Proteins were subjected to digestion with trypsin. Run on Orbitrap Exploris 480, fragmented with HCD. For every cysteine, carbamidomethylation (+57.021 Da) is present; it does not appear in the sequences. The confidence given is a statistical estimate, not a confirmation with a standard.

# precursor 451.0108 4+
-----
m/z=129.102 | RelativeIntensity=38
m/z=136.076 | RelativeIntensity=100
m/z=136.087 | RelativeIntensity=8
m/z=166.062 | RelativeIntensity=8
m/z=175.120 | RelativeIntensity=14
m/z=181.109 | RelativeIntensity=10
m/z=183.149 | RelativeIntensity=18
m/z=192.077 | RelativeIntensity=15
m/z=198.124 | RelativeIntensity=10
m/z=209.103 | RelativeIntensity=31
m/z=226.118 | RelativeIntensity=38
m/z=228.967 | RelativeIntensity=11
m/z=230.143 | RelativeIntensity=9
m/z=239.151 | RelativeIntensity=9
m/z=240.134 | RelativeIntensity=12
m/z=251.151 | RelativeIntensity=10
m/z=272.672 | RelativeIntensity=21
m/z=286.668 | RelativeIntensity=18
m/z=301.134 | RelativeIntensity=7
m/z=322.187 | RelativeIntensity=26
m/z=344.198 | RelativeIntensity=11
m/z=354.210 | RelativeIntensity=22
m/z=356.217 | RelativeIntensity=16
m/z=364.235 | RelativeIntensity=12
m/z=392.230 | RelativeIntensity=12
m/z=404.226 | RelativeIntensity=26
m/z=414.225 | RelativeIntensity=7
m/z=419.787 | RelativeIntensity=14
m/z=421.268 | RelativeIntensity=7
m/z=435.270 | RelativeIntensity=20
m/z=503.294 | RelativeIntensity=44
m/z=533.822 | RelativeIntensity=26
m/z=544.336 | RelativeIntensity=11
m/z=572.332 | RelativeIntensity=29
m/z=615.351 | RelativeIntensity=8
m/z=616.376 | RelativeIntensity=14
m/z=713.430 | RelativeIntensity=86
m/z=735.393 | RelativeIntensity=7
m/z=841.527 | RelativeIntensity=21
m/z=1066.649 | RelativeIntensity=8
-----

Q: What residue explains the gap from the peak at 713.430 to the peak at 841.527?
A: Difference 128.097, in line with lysine (K) (residue mass 128.095).

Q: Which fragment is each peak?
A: Y immonium (136.08), y1 (175.12), a2 (181.11), internal-PQ-CO (198.12), b2 (209.10), internal-PQ (226.12), internal-HL (251.15), b5++ (286.67), b3 (322.19), internal-PQK (354.21), y9+++ (356.22), internal-HLL (364.24), y3 (404.23), y7++ (421.27), b4 (435.27), y4 (503.29), y9++ (533.82), a5 (544.34), b5 (572.33), y10++ (615.35), y5 (616.38), y6 (713.43), b6 (735.39), y7 (841.53), y9 (1066.65)

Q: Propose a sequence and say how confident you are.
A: AHLLHYPQKPIVQTR
Chance of being right: 0.99

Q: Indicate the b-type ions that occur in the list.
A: b2, b3, b4, b5 and b6.

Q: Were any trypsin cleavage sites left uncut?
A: Count: 0.

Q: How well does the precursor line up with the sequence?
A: Theoretical m/z = 451.0112, thus error = -1.0 ppm.